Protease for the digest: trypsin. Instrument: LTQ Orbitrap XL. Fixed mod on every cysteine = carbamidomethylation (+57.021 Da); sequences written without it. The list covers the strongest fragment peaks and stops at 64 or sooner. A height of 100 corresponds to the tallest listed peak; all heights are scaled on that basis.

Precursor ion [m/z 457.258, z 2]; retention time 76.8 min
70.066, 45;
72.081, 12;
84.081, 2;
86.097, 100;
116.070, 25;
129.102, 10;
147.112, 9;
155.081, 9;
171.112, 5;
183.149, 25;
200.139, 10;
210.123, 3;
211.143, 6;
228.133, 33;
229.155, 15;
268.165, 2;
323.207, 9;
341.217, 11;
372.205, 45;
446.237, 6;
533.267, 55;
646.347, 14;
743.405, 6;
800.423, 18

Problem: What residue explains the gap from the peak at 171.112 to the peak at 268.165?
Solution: Observed difference: 97.053. Matching residue: proline (P). Residue mass: 97.053.

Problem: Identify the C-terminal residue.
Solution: Arginine (R).

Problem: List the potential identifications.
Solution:
  IGPLSAAER	99%

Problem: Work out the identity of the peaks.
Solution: 70.066: imm P, 86.097: imm L/I, 155.081: int(GP), 171.112: b(2), 183.149: int(PL-CO), 211.143: int(PL), 268.165: b(3), 372.205: y(7)(2+), 446.237: y(4), 533.267: y(5), 646.347: y(6), 743.405: y(7), 800.423: y(8)

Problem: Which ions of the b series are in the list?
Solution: b2 and b3.